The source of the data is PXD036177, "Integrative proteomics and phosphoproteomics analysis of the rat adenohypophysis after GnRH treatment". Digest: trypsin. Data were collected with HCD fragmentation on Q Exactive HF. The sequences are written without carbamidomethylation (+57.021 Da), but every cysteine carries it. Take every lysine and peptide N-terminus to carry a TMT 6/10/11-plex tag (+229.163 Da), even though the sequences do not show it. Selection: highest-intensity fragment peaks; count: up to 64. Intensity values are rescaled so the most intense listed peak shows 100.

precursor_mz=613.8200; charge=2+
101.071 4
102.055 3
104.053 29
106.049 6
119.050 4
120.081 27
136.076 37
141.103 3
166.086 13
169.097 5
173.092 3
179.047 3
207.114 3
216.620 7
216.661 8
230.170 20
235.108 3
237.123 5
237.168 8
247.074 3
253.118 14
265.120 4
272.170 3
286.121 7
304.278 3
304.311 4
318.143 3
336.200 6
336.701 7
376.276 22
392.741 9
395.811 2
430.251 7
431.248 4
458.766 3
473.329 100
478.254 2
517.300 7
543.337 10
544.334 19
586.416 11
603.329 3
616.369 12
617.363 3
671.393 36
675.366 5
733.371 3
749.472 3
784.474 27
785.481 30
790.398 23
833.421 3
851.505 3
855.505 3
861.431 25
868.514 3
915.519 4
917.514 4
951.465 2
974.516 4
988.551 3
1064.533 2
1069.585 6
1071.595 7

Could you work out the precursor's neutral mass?
The value is 1225.625 Da, the product of (m/z − 1.00728) and 2.

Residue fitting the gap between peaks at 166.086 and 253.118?
The residue mass of serine (S) is 87.032, which matches the gap of 87.032.

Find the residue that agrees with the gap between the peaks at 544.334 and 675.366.
Subtraction gives 131.032, which matches the residue mass of methionine (M) (131.040).

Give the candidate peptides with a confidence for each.
SNLMDAISF
Confidence: 0.99

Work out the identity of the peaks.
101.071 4 ?
102.055 3 ?
104.053 29 immonium M
106.049 6 ?
119.050 4 ?
120.081 27 immonium F
136.076 37 ?
141.103 3 ?
166.086 13 y1
169.097 5 ?
173.092 3 ?
179.047 3 ?
207.114 3 ?
216.620 7 ?
216.661 8 ?
230.170 20 whole tag
235.108 3 y2-H2O
237.123 5 ?
237.168 8 ?
247.074 3 ?
253.118 14 y2
265.120 4 ?
272.170 3 ?
286.121 7 ?
304.278 3 ?
304.311 4 ?
318.143 3 ?
336.200 6 ?
336.701 7 ?
376.276 22 ?
392.741 9 ?
395.811 2 ?
430.251 7 ?
431.248 4 b2
458.766 3 ?
473.329 100 ?
478.254 2 ?
517.300 7 ?
543.337 10 ?
544.334 19 b3
586.416 11 ?
603.329 3 ?
616.369 12 ?
617.363 3 ?
671.393 36 ?
675.366 5 b4
733.371 3 ?
749.472 3 ?
784.474 27 ?
785.481 30 ?
790.398 23 b5
833.421 3 ?
851.505 3 ?
855.505 3 ?
861.431 25 b6
868.514 3 ?
915.519 4 ?
917.514 4 ?
951.465 2 ?
974.516 4 b7
988.551 3 ?
1064.533 2 ?
1069.585 6 ?
1071.595 7 ?

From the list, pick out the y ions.
y1 and y2.

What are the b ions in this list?
b2, b3, b4, b5, b6 and b7.

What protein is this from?
Structural maintenance of chromosomes protein 1A (Smc1a, Q9Z1M9), residues 39 to 47 (other genes whose proteins hold it: 1).